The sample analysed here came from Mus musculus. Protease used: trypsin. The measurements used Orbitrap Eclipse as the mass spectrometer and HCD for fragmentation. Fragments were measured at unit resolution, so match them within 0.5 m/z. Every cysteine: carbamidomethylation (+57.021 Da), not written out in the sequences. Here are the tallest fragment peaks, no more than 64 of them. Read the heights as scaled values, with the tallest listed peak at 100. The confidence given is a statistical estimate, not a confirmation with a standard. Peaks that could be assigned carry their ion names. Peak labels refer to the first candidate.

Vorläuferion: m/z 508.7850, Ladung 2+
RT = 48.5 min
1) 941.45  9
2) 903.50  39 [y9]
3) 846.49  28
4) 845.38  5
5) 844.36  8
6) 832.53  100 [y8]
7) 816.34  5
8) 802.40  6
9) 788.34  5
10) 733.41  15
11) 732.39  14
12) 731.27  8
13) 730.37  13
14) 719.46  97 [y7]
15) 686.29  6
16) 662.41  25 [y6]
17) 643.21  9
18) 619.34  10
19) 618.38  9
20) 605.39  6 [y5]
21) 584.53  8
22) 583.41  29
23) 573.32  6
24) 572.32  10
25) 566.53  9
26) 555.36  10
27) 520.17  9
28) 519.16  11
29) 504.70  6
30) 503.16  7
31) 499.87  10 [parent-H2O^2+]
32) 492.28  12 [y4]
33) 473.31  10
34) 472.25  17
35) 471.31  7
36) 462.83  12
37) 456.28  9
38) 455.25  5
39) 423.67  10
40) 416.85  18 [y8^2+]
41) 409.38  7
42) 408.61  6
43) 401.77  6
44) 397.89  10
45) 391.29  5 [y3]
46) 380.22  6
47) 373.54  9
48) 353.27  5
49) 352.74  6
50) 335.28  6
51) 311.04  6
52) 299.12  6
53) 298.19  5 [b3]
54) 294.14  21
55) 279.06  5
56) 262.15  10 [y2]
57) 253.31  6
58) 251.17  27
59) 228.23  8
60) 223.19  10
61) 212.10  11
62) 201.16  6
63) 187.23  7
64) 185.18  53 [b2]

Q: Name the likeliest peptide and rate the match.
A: LALGGLTEDK, 99%

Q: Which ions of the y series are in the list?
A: y2, y3, y4, y5, y6, y7, y8 and y9.